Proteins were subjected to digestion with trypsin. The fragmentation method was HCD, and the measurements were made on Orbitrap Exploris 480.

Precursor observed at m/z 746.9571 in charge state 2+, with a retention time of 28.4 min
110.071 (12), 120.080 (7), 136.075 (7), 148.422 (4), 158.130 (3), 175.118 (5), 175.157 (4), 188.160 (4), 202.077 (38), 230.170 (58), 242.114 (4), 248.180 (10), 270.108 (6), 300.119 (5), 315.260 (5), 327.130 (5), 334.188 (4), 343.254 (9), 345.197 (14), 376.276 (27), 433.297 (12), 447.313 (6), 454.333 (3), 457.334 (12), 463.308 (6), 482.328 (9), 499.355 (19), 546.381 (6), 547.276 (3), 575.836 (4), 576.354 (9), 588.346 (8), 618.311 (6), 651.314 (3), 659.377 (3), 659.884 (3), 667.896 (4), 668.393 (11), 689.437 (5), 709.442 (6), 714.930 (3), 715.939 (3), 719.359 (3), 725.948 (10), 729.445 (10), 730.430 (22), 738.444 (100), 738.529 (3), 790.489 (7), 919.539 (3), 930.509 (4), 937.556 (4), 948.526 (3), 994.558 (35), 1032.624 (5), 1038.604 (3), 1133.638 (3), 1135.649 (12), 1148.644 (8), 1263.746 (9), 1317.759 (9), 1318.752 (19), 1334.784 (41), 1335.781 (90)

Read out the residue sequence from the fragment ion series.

The precursor at m/z 746.9571 with charge 2+ has a neutral mass of 1491.900 Da.

y series read C-terminus first; origin at water plus a proton (19.018):
y1 376.276: +357.258 = K(+229.16)
y2 433.297: +57.021 = G
y3 546.381: +113.084 = L/I
y4 709.442: +163.061 = Y
y(n) 994.558: +285.116 = residues not identified by this step
Going from the last y ion to the whole peptide (MH+): 498.35 = possibly L/I + R, after taking off the terminal +229.16 (order not shown)

b series, N-terminal residue first, counted from a proton (1.007):
b1 343.254: +342.247 = L/I with the terminal +229.16
b2 499.355: +156.101 = R

These singly charged ions give only part of the sequence: [TMT6plex]-LR<gap 285.116>YLGK[TMT6plex]. Any L could be I.

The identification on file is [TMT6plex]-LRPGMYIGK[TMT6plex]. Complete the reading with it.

- PGM: calculated 285.115, observed 285.116
The peptide's calculated mass is 1491.900 Da.

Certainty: confident
Identified fragments: 136.075 imm(Y), 230.170 tag ion, 315.260 a1, 343.254 b1, 376.276 y1, 433.297 y2, 482.328 b2-NH3, 499.355 b2, 546.381 y3, 575.836 y8²⁺, 709.442 y4, 738.444 prec-NH3²⁺, 930.509 b6-NH3, 994.558 y7, 1133.638 y8-NH3